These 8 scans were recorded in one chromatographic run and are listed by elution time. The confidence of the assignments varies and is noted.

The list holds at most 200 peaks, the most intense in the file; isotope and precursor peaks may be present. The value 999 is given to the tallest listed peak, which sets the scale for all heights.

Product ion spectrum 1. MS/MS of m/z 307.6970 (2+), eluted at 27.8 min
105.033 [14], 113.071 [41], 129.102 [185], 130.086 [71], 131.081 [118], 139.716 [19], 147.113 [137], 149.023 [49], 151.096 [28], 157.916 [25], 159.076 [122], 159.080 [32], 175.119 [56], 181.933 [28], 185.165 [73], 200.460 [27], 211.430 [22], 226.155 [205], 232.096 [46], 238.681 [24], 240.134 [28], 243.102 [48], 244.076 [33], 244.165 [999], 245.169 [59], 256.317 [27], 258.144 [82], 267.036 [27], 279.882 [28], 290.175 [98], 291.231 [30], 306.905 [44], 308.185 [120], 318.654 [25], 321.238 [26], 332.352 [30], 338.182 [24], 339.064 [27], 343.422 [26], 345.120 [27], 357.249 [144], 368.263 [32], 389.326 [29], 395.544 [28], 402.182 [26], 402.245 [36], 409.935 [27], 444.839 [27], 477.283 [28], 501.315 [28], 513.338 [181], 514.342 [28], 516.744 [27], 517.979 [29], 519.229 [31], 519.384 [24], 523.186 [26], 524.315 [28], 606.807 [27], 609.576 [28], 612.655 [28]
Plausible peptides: unknown

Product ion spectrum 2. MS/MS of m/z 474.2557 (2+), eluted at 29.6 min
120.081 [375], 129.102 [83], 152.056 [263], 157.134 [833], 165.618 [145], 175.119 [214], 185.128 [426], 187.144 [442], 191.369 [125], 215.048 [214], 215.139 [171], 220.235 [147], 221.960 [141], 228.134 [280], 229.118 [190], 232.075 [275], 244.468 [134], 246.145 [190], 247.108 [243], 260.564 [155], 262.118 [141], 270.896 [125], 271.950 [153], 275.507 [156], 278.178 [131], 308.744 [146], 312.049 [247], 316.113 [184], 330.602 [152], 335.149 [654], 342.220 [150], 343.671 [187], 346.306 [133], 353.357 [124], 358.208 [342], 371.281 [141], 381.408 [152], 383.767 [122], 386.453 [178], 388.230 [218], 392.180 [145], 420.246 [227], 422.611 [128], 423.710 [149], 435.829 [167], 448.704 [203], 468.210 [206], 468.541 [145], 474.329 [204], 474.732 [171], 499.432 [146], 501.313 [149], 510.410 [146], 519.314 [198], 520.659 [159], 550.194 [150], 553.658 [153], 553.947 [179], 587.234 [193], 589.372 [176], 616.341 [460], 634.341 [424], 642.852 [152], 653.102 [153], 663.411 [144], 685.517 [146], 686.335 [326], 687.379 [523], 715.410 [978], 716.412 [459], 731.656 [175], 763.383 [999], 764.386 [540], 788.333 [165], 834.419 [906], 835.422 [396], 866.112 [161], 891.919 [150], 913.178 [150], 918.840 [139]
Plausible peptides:
- LAEDVTATK | 0.90
Precursor mass error: -0.3 ppm
Source protein: PCI domain-containing protein (CHLRE_14g632775v5, A0A2K3CYU3)
Taxon: Chlamydomonas reinhardtii
Fragment matches: 763.383 is y7; 834.419 is y8; 157.134 is a2; 764.386 is y7 iso1; 185.128 is b2; 634.341 is y6; 835.422 is y8 iso1; 420.246 is y4; 519.314 is y5; 316.113 is AED internal; 129.102 is y1-H2O

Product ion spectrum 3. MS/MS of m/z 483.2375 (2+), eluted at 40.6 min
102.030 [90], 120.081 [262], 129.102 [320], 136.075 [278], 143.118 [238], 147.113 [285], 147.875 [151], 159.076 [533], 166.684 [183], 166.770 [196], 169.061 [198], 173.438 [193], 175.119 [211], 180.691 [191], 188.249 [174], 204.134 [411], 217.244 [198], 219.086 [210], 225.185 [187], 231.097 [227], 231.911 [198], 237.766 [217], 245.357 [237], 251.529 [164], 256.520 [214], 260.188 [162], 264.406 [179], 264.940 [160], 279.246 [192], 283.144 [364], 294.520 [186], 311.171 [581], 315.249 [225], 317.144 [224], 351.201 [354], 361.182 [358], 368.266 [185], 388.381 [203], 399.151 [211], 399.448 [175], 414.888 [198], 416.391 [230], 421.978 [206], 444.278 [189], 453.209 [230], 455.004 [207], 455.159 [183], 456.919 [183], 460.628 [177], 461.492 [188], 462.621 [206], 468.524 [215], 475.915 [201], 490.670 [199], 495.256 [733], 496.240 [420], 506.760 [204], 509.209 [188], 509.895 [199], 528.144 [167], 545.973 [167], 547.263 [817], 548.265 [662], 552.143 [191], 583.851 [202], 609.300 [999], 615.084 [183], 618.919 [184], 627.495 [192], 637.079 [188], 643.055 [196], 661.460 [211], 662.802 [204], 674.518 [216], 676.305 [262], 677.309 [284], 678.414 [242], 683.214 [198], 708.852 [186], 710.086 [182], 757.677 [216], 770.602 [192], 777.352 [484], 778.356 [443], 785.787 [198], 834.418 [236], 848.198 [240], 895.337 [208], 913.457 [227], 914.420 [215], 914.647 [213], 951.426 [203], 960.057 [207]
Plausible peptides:
- EGGLNGSFGK | 0.75
Fragment matches: 609.300 is y6; 495.256 is y5; 159.076 is a2; 204.134 is y2; 351.201 is y3; 129.102 is y1-H2O; 147.113 is y1; 120.081 is imm F; 453.209 is b5-H2O; 169.061 is b2-H2O

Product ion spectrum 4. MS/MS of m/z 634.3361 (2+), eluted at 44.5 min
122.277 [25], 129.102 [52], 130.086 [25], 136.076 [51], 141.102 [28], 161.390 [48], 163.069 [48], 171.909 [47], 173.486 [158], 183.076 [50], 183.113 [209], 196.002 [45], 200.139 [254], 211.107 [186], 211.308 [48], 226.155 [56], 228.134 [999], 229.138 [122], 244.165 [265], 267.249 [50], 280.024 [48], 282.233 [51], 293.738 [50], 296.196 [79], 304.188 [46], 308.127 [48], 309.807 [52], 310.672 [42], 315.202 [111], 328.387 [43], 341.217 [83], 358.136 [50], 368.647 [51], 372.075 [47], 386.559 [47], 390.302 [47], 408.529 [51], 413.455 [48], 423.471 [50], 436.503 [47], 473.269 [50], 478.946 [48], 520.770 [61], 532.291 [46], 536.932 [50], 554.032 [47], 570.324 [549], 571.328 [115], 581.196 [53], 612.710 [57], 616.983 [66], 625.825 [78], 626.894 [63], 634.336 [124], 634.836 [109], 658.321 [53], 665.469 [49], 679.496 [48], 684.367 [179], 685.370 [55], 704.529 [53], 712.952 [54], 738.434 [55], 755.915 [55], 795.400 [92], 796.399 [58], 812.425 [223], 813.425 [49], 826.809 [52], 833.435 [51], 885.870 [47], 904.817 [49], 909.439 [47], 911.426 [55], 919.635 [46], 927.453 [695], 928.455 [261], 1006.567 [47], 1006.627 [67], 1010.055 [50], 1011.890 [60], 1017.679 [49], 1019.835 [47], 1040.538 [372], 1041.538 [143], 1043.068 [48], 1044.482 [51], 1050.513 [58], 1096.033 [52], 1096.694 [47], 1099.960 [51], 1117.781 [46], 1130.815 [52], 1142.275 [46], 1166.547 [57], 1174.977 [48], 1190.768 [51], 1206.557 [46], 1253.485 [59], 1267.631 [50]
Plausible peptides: unidentified

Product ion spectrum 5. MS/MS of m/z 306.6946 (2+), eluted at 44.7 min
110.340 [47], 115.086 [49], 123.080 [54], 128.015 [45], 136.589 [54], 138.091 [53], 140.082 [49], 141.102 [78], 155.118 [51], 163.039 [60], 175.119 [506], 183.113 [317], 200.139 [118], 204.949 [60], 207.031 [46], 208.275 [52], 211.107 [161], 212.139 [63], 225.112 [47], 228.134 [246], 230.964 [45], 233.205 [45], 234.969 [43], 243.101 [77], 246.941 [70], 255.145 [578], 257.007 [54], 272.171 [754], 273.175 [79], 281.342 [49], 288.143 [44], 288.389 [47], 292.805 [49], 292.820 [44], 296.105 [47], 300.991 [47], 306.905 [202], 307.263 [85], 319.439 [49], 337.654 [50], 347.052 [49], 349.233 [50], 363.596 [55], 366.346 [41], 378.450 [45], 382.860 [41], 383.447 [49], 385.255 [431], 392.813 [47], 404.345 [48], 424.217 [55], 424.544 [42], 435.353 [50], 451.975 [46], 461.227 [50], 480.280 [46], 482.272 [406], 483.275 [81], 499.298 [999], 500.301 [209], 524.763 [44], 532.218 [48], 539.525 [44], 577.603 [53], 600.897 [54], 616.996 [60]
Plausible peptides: not identified

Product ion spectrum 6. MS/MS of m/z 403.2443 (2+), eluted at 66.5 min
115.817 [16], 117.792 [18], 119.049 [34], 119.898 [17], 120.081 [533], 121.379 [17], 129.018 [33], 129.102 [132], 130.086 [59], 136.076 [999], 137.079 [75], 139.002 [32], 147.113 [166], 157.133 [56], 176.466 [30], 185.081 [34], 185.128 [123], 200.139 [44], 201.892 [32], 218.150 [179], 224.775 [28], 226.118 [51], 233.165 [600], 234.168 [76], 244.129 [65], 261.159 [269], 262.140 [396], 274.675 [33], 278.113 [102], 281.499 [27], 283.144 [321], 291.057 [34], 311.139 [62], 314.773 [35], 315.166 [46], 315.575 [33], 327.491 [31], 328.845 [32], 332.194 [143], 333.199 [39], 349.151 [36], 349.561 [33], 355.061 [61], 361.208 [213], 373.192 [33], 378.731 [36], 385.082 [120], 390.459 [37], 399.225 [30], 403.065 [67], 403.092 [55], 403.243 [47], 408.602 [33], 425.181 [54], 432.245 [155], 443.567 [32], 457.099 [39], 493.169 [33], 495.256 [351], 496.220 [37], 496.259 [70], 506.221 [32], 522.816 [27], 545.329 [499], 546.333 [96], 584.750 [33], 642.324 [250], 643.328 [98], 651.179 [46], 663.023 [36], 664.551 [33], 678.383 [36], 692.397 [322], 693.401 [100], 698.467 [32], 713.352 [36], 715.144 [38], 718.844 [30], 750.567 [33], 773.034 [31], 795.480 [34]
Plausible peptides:
- IFLAVDK | 0.95
Precursor mass error: -0.6 ppm
Source protein: Eukaryotic translation initiation factor 3 subunit G (CHLRE_06g269450v5, A0A2K3DN75)
Taxon: Chlamydomonas reinhardtii
Fragment matches: 233.165 is a2; 120.081 is imm F; 545.329 is y5; 262.140 is y2; 692.397 is y6; 261.159 is b2; 361.208 is y3; 147.113 is y1; 432.245 is y4; 129.102 is y1-H2O; 185.128 is LA internal; 693.401 is y6 iso1; 546.333 is y5 iso1; 234.168 is a2 iso1; 244.129 is y2-H2O; 130.086 is y1-NH3; 157.133 is LA-CO internal; 403.243 is precursor++; 399.225 is LAVD internal

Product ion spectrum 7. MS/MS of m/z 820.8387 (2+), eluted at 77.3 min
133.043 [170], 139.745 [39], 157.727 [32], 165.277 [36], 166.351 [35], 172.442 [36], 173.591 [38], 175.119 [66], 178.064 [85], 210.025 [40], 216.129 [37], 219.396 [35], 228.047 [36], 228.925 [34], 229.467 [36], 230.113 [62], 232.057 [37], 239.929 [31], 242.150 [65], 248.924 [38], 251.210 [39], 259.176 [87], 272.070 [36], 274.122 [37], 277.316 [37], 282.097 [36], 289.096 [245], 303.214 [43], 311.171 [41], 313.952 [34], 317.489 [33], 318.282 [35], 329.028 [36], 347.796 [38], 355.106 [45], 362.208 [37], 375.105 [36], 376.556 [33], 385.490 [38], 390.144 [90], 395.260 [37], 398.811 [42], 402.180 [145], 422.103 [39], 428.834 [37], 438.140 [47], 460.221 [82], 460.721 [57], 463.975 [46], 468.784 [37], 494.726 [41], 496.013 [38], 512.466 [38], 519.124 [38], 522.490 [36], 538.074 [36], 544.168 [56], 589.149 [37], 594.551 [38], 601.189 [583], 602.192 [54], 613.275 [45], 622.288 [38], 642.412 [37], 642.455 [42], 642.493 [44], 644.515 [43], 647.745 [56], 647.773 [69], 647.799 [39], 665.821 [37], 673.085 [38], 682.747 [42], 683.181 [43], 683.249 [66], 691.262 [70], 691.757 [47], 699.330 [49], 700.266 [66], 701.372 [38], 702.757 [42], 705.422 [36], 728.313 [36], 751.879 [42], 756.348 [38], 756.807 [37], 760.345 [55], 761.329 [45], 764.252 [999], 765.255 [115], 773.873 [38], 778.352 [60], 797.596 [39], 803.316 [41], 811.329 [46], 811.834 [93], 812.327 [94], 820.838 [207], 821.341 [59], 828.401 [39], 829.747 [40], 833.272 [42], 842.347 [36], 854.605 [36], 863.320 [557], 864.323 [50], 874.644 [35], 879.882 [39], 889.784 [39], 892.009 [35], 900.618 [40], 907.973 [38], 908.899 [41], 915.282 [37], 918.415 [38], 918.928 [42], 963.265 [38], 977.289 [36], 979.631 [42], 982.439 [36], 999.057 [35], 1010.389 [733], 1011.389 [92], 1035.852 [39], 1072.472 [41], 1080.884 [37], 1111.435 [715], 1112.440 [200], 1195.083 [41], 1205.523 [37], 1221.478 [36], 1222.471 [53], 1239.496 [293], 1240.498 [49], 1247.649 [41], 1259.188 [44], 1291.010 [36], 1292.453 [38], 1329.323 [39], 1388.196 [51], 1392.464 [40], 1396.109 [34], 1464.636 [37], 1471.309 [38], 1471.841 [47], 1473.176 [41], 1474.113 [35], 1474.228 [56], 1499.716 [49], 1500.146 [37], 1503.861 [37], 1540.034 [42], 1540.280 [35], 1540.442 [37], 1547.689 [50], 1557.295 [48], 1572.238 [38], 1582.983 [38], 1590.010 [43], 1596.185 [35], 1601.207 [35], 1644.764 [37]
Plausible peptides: unidentified

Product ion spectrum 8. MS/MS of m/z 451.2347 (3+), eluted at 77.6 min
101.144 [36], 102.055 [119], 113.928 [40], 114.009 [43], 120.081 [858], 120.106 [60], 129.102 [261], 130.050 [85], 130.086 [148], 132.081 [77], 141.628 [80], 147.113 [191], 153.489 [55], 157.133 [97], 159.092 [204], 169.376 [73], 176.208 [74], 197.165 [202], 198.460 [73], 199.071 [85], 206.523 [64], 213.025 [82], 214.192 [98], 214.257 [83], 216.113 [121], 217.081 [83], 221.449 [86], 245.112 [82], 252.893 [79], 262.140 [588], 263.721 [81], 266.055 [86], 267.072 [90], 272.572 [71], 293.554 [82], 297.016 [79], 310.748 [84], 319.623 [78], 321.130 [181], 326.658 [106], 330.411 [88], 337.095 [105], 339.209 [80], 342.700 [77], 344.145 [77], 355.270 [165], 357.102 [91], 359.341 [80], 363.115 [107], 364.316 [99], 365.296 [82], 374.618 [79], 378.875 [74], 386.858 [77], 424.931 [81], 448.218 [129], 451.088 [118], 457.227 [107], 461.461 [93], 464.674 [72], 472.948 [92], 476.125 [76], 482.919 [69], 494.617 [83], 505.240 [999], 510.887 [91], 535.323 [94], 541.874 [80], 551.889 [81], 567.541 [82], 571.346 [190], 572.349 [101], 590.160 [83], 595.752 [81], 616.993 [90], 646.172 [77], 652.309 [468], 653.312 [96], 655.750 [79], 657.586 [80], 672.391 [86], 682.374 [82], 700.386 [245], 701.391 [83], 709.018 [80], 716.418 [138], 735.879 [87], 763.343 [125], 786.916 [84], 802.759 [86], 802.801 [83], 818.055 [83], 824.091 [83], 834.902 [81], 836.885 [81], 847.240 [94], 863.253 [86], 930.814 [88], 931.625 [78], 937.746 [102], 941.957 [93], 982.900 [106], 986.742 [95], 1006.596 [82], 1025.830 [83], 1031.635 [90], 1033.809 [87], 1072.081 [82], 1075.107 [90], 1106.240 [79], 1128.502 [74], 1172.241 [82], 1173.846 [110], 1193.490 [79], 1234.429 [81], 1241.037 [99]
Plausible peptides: unidentified

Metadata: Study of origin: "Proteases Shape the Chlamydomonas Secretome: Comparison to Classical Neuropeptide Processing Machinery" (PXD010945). Sample source (organism): Chlamydomonas reinhardtii. Recorded for this sample: material: soluble secretome of mating gametes; extract: SDS-PAGE gel slice, tryptic digest. Proteolytic enzyme: trypsin. Source instrument: Orbitrap Fusion.